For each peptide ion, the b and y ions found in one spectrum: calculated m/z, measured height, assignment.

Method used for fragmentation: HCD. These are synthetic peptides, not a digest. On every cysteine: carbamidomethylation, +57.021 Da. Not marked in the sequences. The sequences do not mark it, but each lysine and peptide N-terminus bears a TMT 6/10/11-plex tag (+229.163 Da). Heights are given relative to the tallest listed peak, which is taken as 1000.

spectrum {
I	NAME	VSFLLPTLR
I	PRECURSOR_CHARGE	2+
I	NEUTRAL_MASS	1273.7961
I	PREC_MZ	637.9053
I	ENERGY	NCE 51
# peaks
175.119   1000 y1
416.271   930 b2
563.339   930 b3
329.239   480 b1
676.423   430 b4
486.303   190 y4
288.203   130 y2
789.507   70 b5
599.388   50 y5
389.251   30 y3
946.572   30 y8
712.472   20 y6
859.540   20 y7
}

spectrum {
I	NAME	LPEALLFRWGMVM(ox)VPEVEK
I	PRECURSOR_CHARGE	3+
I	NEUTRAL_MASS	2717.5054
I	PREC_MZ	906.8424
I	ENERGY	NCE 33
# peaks
343.254   1000 b1
830.482   787 y5
1188.636   449 y18++
376.276   382 y1
604.387   202 y3
505.318   146 y2
866.555   135 b6
753.471   124 b5
415.745   101 y5++
569.350   101 b3
821.971   101 b12++
895.488   101 b13++
929.551   101 y6
640.387   90 b4
1013.623   90 b7
585.366   79 b8++
733.429   67 y4
1075.589   67 y16++
772.436   45 b11++
945.023   45 b14++
1058.070   45 b16++
1076.586   34 y7
1172.126   34 b18++
465.279   22 y6++
983.528   22 y14++
}

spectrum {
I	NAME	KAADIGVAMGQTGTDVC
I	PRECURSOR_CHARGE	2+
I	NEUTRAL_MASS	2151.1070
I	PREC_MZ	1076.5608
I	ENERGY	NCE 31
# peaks
938.006   1000 b15++
750.934   400 b11++
844.529   390 b4
592.874   320 b8++
987.540   320 b16++
801.458   270 b12++
1113.703   260 b7
1184.740   200 b8
1315.781   170 b9
179.048   160 y1
880.492   160 b14++
957.613   150 b5
652.261   140 y6
829.969   140 b13++
278.117   130 y2
587.428   110 b1
686.905   110 b10++
1014.635   100 b6
729.502   80 b3
837.341   70 y8
1372.802   60 b10
1500.861   60 b11
494.192   40 y4
551.213   40 y5
968.381   40 y9
393.144   30 y3
1039.418   30 y10
780.319   20 y7
1601.909   20 b12
}

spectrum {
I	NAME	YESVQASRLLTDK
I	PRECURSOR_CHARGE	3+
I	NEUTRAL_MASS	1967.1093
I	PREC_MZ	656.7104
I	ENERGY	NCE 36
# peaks
376.276   1000 y1
796.928   722 b12++
592.350   556 y3
575.806   278 b8++
705.434   278 y4
708.377   278 b4
723.927   278 y11++
788.449   278 y12++
818.518   278 y5
836.435   278 b5
393.234   222 b1
491.303   222 y2
522.276   222 b2
609.308   222 b3
680.411   111 y10++
630.877   56 y9++
688.890   56 b10++
739.414   56 b11++
994.504   56 b7
}

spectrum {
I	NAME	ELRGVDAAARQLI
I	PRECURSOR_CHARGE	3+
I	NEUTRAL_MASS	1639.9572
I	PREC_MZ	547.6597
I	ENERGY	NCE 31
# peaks
450.261   1000 b6++
742.457   490 y7
641.883   140 y12++
314.703   120 b3++
359.213   90 b1
556.817   70 b9++
634.867   70 b10++
521.298   60 b8++
857.484   60 y8
671.420   50 y6
132.102   40 y1
485.780   40 b7++
245.186   30 y2
600.383   30 y5
1013.574   30 y10
373.245   20 y3
392.748   20 b5++
343.213   10 b4++
}

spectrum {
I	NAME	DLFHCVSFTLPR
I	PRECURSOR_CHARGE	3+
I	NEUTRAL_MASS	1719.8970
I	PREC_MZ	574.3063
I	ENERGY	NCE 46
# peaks
605.350   1000 b3
458.281   850 b2
345.197   690 b1
720.404   240 y6
175.119   180 y1
272.172   170 y2
819.472   110 y7
371.708   100 b4++
742.409   100 b4
486.303   90 y4
979.503   90 y8
633.372   60 y5
451.723   50 b5++
385.256   40 y3
1116.562   10 y9
}

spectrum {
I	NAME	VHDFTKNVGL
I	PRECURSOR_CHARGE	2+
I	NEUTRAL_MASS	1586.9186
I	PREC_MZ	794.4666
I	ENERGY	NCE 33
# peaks
329.239   1000 b1
581.324   950 b3
650.874   810 b7++
700.409   760 b8++
728.919   460 b9++
1007.609   460 y7
1259.695   460 y9
466.298   360 b2
1122.636   360 y8
630.351   330 y9++
593.853   250 b6++
759.493   150 y5
860.540   150 y6
728.393   130 b4
829.441   70 b5
}

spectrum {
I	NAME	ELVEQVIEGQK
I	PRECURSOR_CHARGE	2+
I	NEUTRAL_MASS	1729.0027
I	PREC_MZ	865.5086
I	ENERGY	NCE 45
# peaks
359.213   1000 b1
472.297   690 b2
700.408   400 b4
828.466   330 b5
571.365   320 b3
376.276   220 y1
561.356   210 y3
690.398   120 y4
927.535   100 b6
803.482   80 y5
504.334   60 y2
902.551   30 y6
1040.619   20 b7
1159.652   10 y8
}

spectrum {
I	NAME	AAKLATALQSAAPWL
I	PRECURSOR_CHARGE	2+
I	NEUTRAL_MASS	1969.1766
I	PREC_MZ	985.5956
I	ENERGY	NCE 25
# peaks
778.482   1000 b12++
415.234   570 y3
742.964   200 b11++
1555.957   190 b12
486.271   80 y4
707.445   80 b10++
920.048   80 b14++
663.929   60 b9++
318.181   50 y2
1484.920   40 b11
827.009   30 b13++
599.900   20 b8++
1085.708   20 b7
1198.792   20 b8
1326.851   20 b9
543.358   10 b7++
913.624   10 b5
1413.883   10 b10
}

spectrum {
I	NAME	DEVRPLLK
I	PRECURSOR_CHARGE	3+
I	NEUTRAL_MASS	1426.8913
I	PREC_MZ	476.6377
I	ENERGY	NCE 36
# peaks
477.837   1000 y6++
474.240   900 b2
365.208   810 b4++
699.497   810 y4
489.360   690 y2
376.276   680 y1
345.197   400 b1
542.358   400 y7++
573.308   280 b3
602.444   200 y3
350.252   160 y4++
526.819   80 b7++
470.277   70 b6++
428.303   60 y5++
729.409   30 b4
245.184   20 y2++
413.735   20 b5++
}

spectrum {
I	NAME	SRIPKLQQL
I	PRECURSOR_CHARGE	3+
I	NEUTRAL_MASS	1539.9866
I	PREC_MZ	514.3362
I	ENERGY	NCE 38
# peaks
237.155   1000 b2++
641.424   560 b7++
683.440   400 b4
132.102   360 y1
577.395   360 b6++
260.160   280 y2
520.853   280 b5++
955.614   240 y6
473.303   160 b2
293.697   120 b3++
478.311   120 y6++
612.903   120 y8++
705.453   120 b8++
317.202   80 b1
342.224   80 b4++
388.219   80 y3
586.387   80 b3
1068.698   80 y7
}

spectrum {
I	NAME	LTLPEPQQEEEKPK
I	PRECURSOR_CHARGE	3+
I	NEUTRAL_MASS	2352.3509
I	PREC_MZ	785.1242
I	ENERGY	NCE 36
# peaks
785.946   1000 y9++
473.328   990 y2
557.386   980 b3
444.302   810 b2
783.481   750 b5
898.993   670 y11++
343.254   520 b1
415.797   250 y3++
544.839   180 y5++
480.318   170 y4++
941.022   170 b12++
376.276   160 y1
830.586   130 y3
1088.672   110 y5
1217.714   110 y6
673.390   100 y7++
959.629   100 y4
609.361   90 y6++
955.535   90 y12++
1008.593   90 b7
1006.059   80 y13++
1570.884   80 y9
1345.773   70 y7
850.467   50 y10++
654.439   40 b4
737.419   40 y8++
1523.779   40 b11
1796.979   40 y11
1136.651   30 b8
1265.694   30 b9
1394.736   30 b10
1473.831   20 y8
880.534   10 b6
989.549   10 b13++
1699.927   10 y10
}